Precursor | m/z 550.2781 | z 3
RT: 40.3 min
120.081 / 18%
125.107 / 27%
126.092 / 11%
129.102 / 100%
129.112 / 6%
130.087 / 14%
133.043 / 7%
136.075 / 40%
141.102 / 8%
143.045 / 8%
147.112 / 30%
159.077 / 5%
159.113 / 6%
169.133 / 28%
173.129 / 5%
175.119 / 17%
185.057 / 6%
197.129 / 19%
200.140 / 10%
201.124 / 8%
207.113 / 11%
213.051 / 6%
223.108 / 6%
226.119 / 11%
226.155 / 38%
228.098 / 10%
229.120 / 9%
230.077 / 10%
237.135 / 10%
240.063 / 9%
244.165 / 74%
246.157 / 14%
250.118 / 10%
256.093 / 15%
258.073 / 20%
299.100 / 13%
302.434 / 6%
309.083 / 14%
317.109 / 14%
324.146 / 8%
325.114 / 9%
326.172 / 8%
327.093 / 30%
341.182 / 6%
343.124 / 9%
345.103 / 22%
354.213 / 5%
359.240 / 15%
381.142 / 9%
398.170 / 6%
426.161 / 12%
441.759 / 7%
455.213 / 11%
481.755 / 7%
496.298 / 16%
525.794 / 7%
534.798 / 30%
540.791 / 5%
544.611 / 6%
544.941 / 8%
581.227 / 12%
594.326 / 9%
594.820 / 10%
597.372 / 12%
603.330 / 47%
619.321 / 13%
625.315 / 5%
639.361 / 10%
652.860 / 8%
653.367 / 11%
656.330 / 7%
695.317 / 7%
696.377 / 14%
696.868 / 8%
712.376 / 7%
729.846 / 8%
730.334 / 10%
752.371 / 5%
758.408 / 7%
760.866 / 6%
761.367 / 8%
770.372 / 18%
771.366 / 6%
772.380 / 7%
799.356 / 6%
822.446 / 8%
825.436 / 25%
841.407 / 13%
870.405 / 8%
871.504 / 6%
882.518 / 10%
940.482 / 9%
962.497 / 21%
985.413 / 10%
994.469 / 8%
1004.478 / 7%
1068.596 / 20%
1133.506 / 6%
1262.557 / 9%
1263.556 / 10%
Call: (+27.99)-DNSVHWERPQKPK
Certainty: high
Mods: formylation on the N-terminus
Mass error: +0.4 ppm
Matched intensity: 44%
Backbone bonds with an ion: 8 of 12
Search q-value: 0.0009
Source protein: Alpha-2-macroglobulin (A2M, P01023)
Residues: 1178-1190
Precursor neutral mass: 1647.812 Da
Order taken from the database: D1-N2, E7-R8, P9-K11
Fragment annotation:
  129.102 y1-H2O
  129.112 immonium R
  130.087 y1-NH3
  147.112 y1
  226.155 y2-H2O
  230.077 a2
  240.063 b2-H2O
  244.165 y2
  258.073 b2
  317.109 a3
  327.093 b3-H2O
  345.103 b3
  354.213 int PQK
  426.161 b4-H2O
  441.759 y7++
  525.794 y8-H2O++
  534.798 y8++
  544.611 precursor-NH3+++
  544.941 precursor-NH3+++ isotope
  581.227 b5
  594.326 y9-H2O++
  594.820 y9-NH3++
  597.372 y5
  603.330 y9++
  652.860 y10++
  653.367 y10++ isotope
  696.377 y11++
  882.518 y7
  1068.596 y8

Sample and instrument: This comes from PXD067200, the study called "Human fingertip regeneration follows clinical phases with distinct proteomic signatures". Taxon: Homo sapiens. Experimental condition: material: wound fluid; clinical group: fingertip amputation wound; treatment: silicone finger cap. Proteolysis: trypsin. MS used: Q Exactive HF.